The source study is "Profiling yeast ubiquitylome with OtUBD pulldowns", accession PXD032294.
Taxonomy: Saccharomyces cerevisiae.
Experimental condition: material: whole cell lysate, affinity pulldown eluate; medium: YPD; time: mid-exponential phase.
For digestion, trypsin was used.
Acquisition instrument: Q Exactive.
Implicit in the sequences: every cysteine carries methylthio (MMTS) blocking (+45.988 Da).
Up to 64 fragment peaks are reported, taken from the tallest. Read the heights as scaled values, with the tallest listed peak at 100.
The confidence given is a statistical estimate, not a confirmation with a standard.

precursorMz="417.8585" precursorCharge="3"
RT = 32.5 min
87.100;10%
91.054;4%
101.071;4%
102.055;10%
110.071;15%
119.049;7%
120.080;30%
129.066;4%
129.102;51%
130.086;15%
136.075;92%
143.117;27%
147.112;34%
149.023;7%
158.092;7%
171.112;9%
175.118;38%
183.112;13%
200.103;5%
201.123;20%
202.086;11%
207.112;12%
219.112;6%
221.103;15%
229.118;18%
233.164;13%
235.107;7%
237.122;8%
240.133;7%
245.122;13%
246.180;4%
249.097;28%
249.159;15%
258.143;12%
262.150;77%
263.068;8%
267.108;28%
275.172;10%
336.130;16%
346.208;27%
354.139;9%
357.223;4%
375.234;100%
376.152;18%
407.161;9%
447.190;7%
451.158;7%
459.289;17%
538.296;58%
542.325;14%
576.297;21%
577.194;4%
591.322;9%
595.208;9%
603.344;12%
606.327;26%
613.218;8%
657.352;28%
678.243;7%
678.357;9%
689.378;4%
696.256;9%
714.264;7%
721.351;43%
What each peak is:
175.12  y1 +R
262.15  y2 +S
375.23  y3 +I
538.30  y4 +Y
267.11  b2 +EH
354.14  b3 +S
613.22  b6 +N[Deamidated]SG
714.26  b7 +T
158.09  y1-NH3
245.12  y2-NH3
357.22  y3-H2O
678.36  y6-H2O
249.10  b2-H2O
336.13  b3-H2O
451.16  b4-H2O
595.21  b6-H2O
696.26  b7-H2O
102.06  a1
183.11  internal IS-H2O
201.12  internal IS
110.07  immonium H
136.08  immonium Y
Peptide candidates:
* EHSN[Deamidated]SGTYISR (prob. 98%)
Chemical formula: C51H78N16O21
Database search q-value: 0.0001
Organism: Saccharomyces cerevisiae
Order taken from the database: E1-H2, N4-G6